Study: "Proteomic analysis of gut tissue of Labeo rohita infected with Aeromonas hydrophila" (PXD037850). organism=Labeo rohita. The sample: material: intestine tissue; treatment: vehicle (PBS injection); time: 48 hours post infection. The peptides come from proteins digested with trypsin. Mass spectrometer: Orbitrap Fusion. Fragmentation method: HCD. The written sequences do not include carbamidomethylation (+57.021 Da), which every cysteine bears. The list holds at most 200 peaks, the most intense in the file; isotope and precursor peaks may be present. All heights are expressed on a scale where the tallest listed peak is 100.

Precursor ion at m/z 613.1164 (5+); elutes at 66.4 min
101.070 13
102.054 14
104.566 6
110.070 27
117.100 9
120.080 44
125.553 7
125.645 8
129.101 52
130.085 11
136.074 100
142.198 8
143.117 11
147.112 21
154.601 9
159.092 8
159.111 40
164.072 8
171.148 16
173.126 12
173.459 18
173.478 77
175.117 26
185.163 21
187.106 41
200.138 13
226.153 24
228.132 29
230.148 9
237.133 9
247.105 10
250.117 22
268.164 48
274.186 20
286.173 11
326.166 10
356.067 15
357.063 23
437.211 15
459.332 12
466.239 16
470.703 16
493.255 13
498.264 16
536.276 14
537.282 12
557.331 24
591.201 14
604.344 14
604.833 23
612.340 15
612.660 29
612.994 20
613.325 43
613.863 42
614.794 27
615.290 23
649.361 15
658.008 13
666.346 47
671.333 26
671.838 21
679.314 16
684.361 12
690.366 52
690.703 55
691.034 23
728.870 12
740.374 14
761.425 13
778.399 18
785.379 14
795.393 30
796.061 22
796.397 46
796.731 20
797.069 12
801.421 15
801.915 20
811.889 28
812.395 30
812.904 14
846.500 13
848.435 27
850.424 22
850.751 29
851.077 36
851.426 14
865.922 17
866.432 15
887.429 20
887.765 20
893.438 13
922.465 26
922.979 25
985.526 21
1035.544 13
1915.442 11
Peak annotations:
  136.074 imm(Y)
  690.703 y17+++ M+1
  690.366 y17+++
  268.164 b3-H2O
  666.346 b12++
  796.397 y20+++ M+1
  120.080 imm(F)
  187.106 b2
  159.111 a2
  795.393 b14-H2O++
  850.751 y21+++ M+1
  228.132 int(VQ)
  848.435 y7
  110.070 imm(H)
  614.794 y10++
  671.333 y11++
  922.465 y15++
  175.117 y1
  226.153 int(PK)
  615.290 y10++ M+1
  691.034 y17+++ M+2
  850.424 y21+++
  796.061 y20+++
  671.838 y11++ M+1
  796.731 y20+++ M+2
  274.186 y2
  865.922 y14++
  801.421 y13++
  102.054 imm(E)
  761.425 y6
  101.070 imm(Q)
  200.138 int(VQ-CO)
  658.008 y16+++
  493.255 y8++
  797.069 y20+++ M+3
  286.173 b3
  230.148 int(TK)
Peptide call: VSVVQYSDDPKLEFLLNEHSTKEEVR - 0.99
Precursor error: +1.7 ppm | Intensity explained: 48% | Bond coverage: 16 of 25 | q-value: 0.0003 | Neutral mass: 3060.546 Da